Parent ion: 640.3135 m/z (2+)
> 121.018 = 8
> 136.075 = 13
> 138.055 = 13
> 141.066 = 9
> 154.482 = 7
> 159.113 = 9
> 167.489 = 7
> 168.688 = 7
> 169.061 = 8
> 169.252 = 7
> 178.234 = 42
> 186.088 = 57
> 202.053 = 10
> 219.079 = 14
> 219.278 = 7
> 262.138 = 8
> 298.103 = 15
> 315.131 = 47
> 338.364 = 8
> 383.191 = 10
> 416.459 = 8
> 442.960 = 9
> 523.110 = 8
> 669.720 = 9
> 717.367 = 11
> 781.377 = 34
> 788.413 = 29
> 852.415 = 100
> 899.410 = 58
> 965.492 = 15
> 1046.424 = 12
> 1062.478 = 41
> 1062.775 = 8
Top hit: ANEIASTM[Oxidation]AIDK, probability 0.90
Explained intensity: 51%; Source protein: Probable ATP-dependent RNA helicase spindle-E (LOC113498636, A0A7E5W1P0); Location: 875-886; Taxon: Trichoplusia ni; Residues whose order the peaks leave open: A1-N2, S6-I10, D11-K12
Matched peaks: y2 262.138, y7 781.377, y8 852.415, y9 965.492, b2 186.088, b3 315.131, y8-CH4SO 788.413, b2-NH3 169.061, b3-NH3 298.103, internal M[Oxidation]A 219.079

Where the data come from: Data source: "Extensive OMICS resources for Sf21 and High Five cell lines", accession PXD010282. The study covers Spodoptera frugiperda and Trichoplusia ni. Sample details: strain: High Five; material: cells; extract: tryptic peptides, high pH reversed-phase prefractionated; method: MaxQuant Andromeda peak list, HCD FTMS. The peptides come from proteins digested with trypsin. These are deconvoluted peaks, so an ion of higher charge, the precursor included, can appear at its 1+ m/z.